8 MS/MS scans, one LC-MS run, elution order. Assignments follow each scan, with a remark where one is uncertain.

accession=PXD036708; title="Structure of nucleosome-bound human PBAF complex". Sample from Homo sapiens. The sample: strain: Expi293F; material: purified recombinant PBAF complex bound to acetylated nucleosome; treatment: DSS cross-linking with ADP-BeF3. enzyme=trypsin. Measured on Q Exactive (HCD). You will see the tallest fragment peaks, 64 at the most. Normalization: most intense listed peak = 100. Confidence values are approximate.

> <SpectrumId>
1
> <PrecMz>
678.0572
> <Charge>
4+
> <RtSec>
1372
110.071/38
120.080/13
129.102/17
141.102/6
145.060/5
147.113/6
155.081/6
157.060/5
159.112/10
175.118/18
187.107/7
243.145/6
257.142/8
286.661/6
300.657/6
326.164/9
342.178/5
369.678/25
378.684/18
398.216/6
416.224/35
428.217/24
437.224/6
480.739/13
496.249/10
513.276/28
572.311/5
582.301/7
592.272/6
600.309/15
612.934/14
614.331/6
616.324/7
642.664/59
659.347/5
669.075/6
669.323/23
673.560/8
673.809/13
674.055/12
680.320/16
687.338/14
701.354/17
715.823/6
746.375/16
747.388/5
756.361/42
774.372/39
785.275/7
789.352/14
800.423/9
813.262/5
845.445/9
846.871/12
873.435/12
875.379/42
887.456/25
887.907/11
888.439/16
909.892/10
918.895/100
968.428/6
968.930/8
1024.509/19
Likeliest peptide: RATSPSSSVSGDFD(-h2o)DGHHSVSTPGPSR
Probability: 0.45
Close rivals: RATSPSSSVSGDFDD(-h2o)GHHSVSTPGPSR - 0.45
Too few site-determining ions to place the modification firmly.
Protein match: Protein polybromo-1 (PBRM1, Q86U86)
Neutral mass: 2708.200 Da
Marked peaks under the best match: 918.895 [y18²⁺], 756.361 [b8-H2O], 875.379 [y17²⁺], 774.372 [b8], 110.071 [imm H], 416.224 [b4], 513.276 [b5], 887.456 [y9], 428.217 [b9-H2O²⁺], 669.323 [b7-H2O], 1024.509 [y10], 175.118 [y1], 378.684 [b8-H2O²⁺], 701.354 [y7], 746.375 [a8], 600.309 [b6], 789.352 [y15²⁺], 687.338 [b7], 612.934 [y18³⁺], 120.080 [imm F], 480.739 [b10²⁺], 673.809 [prec-NH3⁴⁺], 674.055 [prec-NH3⁴⁺ iso1], 846.871 [y16²⁺], 873.435 [b9], 496.249 [b5-NH3], 909.892 [y18-H2O²⁺], 159.112 [int. SV-CO], 845.445 [a9], 800.423 [y8], 257.142 [b5²⁺], 673.560 [prec-H2O⁴⁺], 968.930 [y19²⁺ iso1], 582.301 [b6-H2O], 187.107 [int. SV], 300.657 [b6²⁺], 398.216 [b4-H2O], 437.224 [b9²⁺], 715.823 [y14²⁺], 155.081 [int. PG], 968.428 [y19²⁺], 342.178 [y10³⁺], 659.347 [a7], 145.060 [int. SG], 572.311 [a6]

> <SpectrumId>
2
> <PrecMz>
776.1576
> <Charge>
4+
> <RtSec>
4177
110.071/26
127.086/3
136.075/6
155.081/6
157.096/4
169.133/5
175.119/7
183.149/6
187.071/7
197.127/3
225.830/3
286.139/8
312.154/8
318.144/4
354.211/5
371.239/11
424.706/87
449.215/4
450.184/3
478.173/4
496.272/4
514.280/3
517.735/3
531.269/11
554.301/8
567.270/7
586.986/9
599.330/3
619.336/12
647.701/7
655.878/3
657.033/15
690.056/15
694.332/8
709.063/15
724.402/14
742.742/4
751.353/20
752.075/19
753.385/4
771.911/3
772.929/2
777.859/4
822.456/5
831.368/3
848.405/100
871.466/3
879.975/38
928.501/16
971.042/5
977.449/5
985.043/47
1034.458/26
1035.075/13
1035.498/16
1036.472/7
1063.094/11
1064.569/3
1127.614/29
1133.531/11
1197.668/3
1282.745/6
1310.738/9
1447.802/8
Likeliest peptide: RK(cam)PDGTTTLGLLHPVDPIVGEPGYC(cam)PVR
Probability: 0.40
Close rivals: (cam)-RKPDGTTTLGLLHPVDPIVGEPGYC(cam)PVR - 0.15; RKPD(cam)GTTTLGLLHPVDPIVGEPGYC(cam)PVR - 0.05
Too few site-determining ions to place the modification firmly.
Neutral mass: 3100.601 Da
Marked peaks under the best match: 848.405 [y7], 424.706 [y7²⁺], 985.043 [b18²⁺], 879.975 [b16²⁺], 1127.614 [b21²⁺], 110.071 [imm H], 1034.458 [y9], 751.353 [y6], 752.075 [b21³⁺], 928.501 [b17²⁺], 657.033 [b18³⁺], 709.063 [b20³⁺], 690.056 [b19³⁺], 724.402 [b13²⁺], 619.336 [b17³⁺], 371.239 [y3], 531.269 [y4], 1133.531 [y10], 1063.094 [b20²⁺], 586.986 [b16³⁺], 1310.738 [b12], 554.301 [b4], 694.332 [y5], 286.139 [int. VGE], 1447.802 [b13], 312.154 [int. PVD], 175.119 [y1], 187.071 [int. GE], 567.270 [y10²⁺], 155.081 [int. PG], 136.075 [imm Y], 1282.745 [a12], 977.449 [y8], 822.456 [b15²⁺], 169.133 [int. PV-CO], 354.211 [y3-NH3], 157.096 [int. VG], 496.272 [int. PIVGE], 449.215 [int. HPVD], 318.144 [int. PGY], 478.173 [int. PGYC(cam)], 1197.668 [b11], 127.086 [int. PG-CO], 514.280 [b9²⁺], 655.878 [b12²⁺], 197.127 [int. PV], 517.735 [y9²⁺], 599.330 [b11²⁺], 871.466 [b16-NH3²⁺], 772.929 [b14²⁺]

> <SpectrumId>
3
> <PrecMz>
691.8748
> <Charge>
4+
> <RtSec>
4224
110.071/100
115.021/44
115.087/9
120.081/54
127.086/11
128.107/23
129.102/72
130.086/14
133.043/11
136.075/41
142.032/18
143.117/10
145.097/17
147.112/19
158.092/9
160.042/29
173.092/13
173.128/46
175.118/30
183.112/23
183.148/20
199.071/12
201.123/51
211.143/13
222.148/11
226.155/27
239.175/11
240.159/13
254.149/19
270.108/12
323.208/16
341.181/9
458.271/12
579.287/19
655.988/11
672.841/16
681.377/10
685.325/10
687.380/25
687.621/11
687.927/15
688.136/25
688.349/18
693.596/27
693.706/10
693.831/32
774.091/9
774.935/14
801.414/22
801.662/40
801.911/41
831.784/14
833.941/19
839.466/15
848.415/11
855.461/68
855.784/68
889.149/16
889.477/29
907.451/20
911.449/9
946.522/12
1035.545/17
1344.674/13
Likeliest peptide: unidentified
Neutral mass: 2763.470 Da

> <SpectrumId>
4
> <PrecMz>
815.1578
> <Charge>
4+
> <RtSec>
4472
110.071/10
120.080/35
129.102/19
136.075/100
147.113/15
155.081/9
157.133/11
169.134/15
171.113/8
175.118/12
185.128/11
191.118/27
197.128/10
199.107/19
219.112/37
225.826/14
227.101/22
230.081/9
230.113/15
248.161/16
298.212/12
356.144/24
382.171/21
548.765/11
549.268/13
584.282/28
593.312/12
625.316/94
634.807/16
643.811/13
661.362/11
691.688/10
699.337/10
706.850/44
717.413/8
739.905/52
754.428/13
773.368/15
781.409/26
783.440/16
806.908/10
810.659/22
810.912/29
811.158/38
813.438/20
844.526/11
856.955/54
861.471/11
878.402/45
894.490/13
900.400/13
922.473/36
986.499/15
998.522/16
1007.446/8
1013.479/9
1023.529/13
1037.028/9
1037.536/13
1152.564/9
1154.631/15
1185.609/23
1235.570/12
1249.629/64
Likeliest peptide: TPVAN(deam)QSSNLTATQMSFPVQGVHTVAQTVSR
Probability: 0.50
Close rivals: TPVANQSSN(deam)LTATQMSFPVQGVHTVAQTVSR - 0.35; TPVANQ(deam)SSNLTATQMSFPVQGVHTVAQTVSR - 0.10
Too few site-determining ions to place the modification firmly.
Protein match: AT-rich interactive domain-containing protein 2 (ARID2, Q68CP9)
Neutral mass: 3256.602 Da
Marked peaks under the best match: 856.955 [y16²⁺], 739.905 [y14²⁺], 811.158 [prec-NH3⁴⁺ iso1], 922.473 [y17²⁺], 120.080 [imm F], 810.912 [prec-NH3⁴⁺], 810.659 [prec-H2O⁴⁺], 813.438 [y15²⁺], 199.107 [b2], 998.522 [y9], 986.499 [y18²⁺], 1154.631 [y11], 1037.536 [y19²⁺ iso1], 900.400 [b9], 175.118 [y1], 861.471 [y8], 661.362 [y6], 699.337 [b7], 110.071 [imm H], 691.688 [y19³⁺], 1037.028 [y19²⁺], 1013.479 [b10], 171.113 [a2]

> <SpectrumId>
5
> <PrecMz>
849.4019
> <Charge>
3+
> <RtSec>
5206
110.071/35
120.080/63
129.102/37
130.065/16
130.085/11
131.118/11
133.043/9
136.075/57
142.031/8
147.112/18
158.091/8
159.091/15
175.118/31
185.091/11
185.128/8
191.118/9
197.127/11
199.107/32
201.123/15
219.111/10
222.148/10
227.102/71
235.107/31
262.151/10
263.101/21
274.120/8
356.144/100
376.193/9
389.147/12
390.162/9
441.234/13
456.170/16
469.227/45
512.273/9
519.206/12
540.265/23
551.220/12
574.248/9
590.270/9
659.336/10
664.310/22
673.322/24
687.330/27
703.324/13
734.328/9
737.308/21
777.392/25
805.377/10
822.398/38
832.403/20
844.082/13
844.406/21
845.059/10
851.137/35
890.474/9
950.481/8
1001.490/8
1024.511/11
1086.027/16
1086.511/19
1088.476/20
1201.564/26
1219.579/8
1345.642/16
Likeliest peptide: DFLSC(cam)RPT(-h2o)EIPENDILLC(cam)ESR
Probability: 0.35
Close rivals: DFLS(-h2o)C(cam)RPTEIPENDILLC(cam)ESR - 0.30; DFLSC(cam)RPTE(-h2o)IPENDILLC(cam)ESR - 0.20
Too few site-determining ions to place the modification firmly.
Protein match: Protein polybromo-1 (PBRM1, Q86U86)
Neutral mass: 2545.184 Da
Marked peaks under the best match: 120.080 [imm F], 469.227 [int. EIPE], 175.118 [y1], 235.107 [a2], 1201.564 [b10], 777.392 [y6], 673.322 [y11²⁺], 664.310 [y5], 263.101 [b2], 1088.476 [b9], 1086.027 [y18²⁺], 456.170 [int. PEND], 1345.642 [y11], 551.220 [y4], 262.151 [y2], 890.474 [y7], 376.193 [b3], 133.043 [imm C(cam)], 158.091 [y1-NH3]

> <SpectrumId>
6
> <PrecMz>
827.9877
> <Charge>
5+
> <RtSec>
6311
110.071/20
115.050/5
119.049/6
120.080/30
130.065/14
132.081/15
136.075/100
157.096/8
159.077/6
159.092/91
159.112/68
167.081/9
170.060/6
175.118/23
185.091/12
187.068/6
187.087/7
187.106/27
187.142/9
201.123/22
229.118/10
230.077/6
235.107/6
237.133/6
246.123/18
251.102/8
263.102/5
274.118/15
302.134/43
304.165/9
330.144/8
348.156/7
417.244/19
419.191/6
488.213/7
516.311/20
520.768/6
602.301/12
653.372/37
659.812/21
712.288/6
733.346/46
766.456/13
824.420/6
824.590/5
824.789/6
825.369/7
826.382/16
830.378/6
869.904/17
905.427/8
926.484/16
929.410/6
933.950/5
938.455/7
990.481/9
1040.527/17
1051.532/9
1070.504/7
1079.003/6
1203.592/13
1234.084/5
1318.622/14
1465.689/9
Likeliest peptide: SVDLGEDNVTEQTN(deam)HIIIPSYASWFDYNC(cam)IHVIER
Probability: 0.65
Close rivals: SVDLGEDN(deam)VTEQTNHIIIPSYASWFDYNC(cam)IHVIER - 0.20; SVDLGEDNVTEQ(deam)TNHIIIPSYASWFDYNC(cam)IHVIER - 0.10
Too few site-determining ions to place the modification firmly.
Protein match: SWI/SNF complex subunit SMARCC1 (SMARCC1, Q92922)
Neutral mass: 4134.902 Da
Marked peaks under the best match: 136.075 [imm Y], 159.092 [imm W], 159.112 [a2], 733.346 [y11²⁺], 302.134 [b3], 653.372 [y5], 120.080 [imm F], 187.106 [b2], 175.118 [y1], 201.123 [int. VT], 659.812 [y10²⁺], 110.071 [imm H], 516.311 [y4], 417.244 [y3], 246.123 [int. SW-CO], 869.904 [y13²⁺], 1040.527 [y8], 926.484 [y7], 826.382 [y12²⁺], 274.118 [int. SW], 1318.622 [y10], 766.456 [y6], 1203.592 [y9], 602.301 [y9²⁺], 185.091 [int. PS], 229.118 [int. DL], 1465.689 [y11], 167.081 [int. PS-H2O], 990.481 [b18²⁺], 304.165 [y2], 251.102 [int. SY], 330.144 [int. PSY-H2O], 157.096 [int. PS-CO], 905.427 [y14²⁺], 348.156 [int. PSY], 235.107 [int. YA], 419.191 [int. PSYA], 237.133 [int. HV], 824.789 [prec-NH3⁵⁺ iso1], 230.077 [int. DN], 520.768 [y8²⁺], 1079.003 [y17²⁺], 929.410 [b9], 159.077 [int. AS], 1234.084 [b23-H2O²⁺], 263.102 [int. FD], 824.590 [prec-NH3⁵⁺]

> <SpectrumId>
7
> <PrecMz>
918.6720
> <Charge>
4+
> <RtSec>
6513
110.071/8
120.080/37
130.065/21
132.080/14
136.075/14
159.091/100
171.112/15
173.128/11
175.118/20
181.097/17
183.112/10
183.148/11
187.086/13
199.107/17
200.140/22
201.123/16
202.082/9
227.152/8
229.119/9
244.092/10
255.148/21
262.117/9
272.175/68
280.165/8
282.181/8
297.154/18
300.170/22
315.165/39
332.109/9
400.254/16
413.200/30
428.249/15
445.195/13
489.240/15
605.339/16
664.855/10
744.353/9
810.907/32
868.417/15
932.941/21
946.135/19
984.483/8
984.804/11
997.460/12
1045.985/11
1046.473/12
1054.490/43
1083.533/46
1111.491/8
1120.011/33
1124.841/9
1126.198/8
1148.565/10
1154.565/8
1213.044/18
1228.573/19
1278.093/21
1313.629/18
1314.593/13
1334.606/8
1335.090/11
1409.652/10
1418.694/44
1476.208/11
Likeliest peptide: WILDTDIFNEWMNEEDYEVD(-h2o)ENRKPVSFR
Probability: 0.25
Close rivals: WILDTDIFNEWMNEEDYEVDE(-h2o)NRKPVSFR - 0.10
Too few site-determining ions to place the modification firmly.
Neutral mass: 3670.659 Da
Marked peaks under the best match: 159.091 [imm W], 272.175 [a2], 1054.490 [y17²⁺], 120.080 [imm F], 1120.011 [y18²⁺], 810.907 [y13²⁺], 300.170 [b2], 932.941 [y15²⁺], 175.118 [y1], 1213.044 [y19²⁺], 201.123 [int. LD-CO], 605.339 [y5], 868.417 [y14²⁺], 136.075 [imm Y], 445.195 [int. LDTD], 997.460 [y16²⁺], 244.092 [int. NE], 664.855 [y11²⁺], 1124.841 [y27³⁺], 332.109 [int. DTD], 229.119 [int. LD], 744.353 [b6], 262.117 [int. FN], 1111.491 [y18-NH3²⁺]

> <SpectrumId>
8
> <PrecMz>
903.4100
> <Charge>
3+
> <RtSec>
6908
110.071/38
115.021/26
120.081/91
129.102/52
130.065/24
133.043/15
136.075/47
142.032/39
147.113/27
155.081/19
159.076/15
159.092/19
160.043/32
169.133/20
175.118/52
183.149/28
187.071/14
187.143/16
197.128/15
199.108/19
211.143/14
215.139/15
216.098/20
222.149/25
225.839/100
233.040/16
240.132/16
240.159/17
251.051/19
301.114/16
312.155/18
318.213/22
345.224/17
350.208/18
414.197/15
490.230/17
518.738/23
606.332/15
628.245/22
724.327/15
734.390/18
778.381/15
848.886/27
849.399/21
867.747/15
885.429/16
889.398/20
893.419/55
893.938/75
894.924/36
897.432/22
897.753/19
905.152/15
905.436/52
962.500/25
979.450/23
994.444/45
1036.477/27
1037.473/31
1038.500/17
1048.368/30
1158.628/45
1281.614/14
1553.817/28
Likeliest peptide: NTGDADQWC(cam)PLLETLTDAEMEK(carb)K
Probability: 0.30
Close rivals: NTGDADQWC(cam)PLLETLTDAEMEKK(carb) - 0.10
Too few site-determining ions to place the modification firmly.
Neutral mass: 2707.208 Da
Marked peaks under the best match: 893.419 [y7], 129.102 [y1-H2O], 994.444 [y8], 1048.368 [b9], 147.113 [y1], 318.213 [y2], 216.098 [b2], 159.092 [imm W], 778.381 [y6], 133.043 [imm C(cam)]